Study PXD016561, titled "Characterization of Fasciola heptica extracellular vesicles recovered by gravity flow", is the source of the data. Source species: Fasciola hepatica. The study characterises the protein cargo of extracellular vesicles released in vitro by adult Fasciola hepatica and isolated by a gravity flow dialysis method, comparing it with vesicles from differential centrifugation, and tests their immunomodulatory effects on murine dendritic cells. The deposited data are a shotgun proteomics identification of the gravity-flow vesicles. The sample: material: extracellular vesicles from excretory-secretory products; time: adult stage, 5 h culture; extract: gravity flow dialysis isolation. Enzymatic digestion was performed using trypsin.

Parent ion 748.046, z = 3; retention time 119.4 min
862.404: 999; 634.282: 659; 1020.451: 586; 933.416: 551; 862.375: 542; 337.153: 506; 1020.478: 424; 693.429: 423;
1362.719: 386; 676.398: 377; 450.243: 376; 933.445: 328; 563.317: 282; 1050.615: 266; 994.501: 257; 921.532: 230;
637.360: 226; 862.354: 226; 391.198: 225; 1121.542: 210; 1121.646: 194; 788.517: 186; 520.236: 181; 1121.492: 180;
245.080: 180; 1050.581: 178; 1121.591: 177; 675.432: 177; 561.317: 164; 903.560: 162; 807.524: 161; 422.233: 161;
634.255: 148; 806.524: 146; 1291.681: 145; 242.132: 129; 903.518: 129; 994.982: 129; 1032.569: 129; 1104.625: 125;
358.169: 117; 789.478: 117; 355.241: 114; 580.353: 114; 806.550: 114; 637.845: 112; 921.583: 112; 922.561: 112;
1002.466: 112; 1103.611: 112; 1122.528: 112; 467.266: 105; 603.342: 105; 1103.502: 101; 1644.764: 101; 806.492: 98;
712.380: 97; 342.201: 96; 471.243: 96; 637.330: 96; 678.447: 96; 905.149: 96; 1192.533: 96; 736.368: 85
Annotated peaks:
mz,ion
391.198,y3+ +SER
520.236,y4+ +E
634.282,y5+ +N
862.404,y7+ +LD
933.416,y8+ +A
1020.451,y9+ +S
1121.492,y10+ +T
1192.533,y11+ +A
467.266,b4+
580.353,b5+ +L
693.429,b6+ +L
806.524,b7+ +L
921.532,b8+ +D
1050.581,b9+ +E
1002.466,y9-H2O+
1103.502,y10-H2O+
1644.764,y15-H2O+
337.153,b3-NH3+
450.243,b4-NH3+
563.317,b5-NH3+
675.432,b6-H2O+
676.398,b6-NH3+
788.517,b7-H2O+
789.478,b7-NH3+
903.518,b8-H2O+
1032.569,b9-H2O+
1103.611,b10-H2O+
1291.681,b12-H2O+
1362.719,b13-H2O+
342.201,int(LLD)
471.243,int(LLDE)
First choice: QPQLLLLDEATSALDNESER
Certainty: confident, 99%
Molecular formula: C94H156N26O37 | Monoisotopic mass: 2241.1125 Da | Matched intensity: 59% | Bonds covered: 13 of 19 | Species: Fasciola hepatica | Precursor neutral mass: 2241.116 Da | Order taken from the database: Q1-L4, L14-D15, S18-R20